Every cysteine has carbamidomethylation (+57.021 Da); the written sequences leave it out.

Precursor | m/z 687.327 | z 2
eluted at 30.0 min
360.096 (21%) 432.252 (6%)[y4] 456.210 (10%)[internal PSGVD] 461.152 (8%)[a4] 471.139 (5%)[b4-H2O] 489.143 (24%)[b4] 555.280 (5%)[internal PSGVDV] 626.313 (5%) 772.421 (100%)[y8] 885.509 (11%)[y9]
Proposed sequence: DEDEIPSGVDVAK
Posterior probability: 85%
Lower-ranked matches: anything else (15%)
Mods: none; Molecular formula: C57H92N14O25; Explained intensity: 87%; Bonds covered: 3 of 12; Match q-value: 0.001; Species: Arabidopsis thaliana; Measured neutral mass: 1372.639 Da; Termini: one end was not made by the enzyme; Residues the ladder does not order: D1-E4, P6-V9, D10-K13

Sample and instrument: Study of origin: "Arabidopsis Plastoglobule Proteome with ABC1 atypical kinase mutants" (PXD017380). Derived from Arabidopsis thaliana. Experimental condition: strain: Col-0; time: 2.5 weeks growth; medium: soil, 16 hour photoperiod. Digest: trypsin. Measurements were performed with Q Exactive as the instrument.